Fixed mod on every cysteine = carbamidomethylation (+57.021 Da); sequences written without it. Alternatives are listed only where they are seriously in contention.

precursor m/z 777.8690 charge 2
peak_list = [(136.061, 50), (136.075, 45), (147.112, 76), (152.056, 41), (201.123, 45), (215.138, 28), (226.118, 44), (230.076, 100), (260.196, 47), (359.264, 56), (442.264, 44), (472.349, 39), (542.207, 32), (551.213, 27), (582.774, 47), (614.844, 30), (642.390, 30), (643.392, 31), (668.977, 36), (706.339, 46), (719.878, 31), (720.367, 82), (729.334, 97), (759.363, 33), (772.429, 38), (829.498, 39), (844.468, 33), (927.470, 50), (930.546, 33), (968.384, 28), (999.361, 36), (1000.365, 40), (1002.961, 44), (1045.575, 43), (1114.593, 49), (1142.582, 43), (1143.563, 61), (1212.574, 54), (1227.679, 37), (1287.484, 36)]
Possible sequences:
- DNLS[Phospho]DTEEVIVIK, 99%
Mods: phosphorylation on S4
Formula: C63H108N15O28P
Calculated monoisotopic mass: 1553.7226 Da
Mass error: +0.6 ppm
Intensity explained: 32%
Observed mass: 1553.723 Da
Fragment matches:
b(2): 230.076
y(1): 147.112
y(3): 359.264
y(10): 1212.574
y(10)-H3PO4: 1114.593
y(2): 260.196
y(9): 1045.575
y(4): 472.349
y(7): 829.498
y(11)-H3PO4: 1227.679
y(8): 930.546

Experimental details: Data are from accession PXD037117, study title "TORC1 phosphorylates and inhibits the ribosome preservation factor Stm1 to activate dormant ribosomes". Organisms in this study: Saccharomyces cerevisiae and Homo sapiens. The sample: extract: phosphopeptides (Fe(III)-IMAC enrichment). These spectra were measured on Orbitrap Fusion Lumos.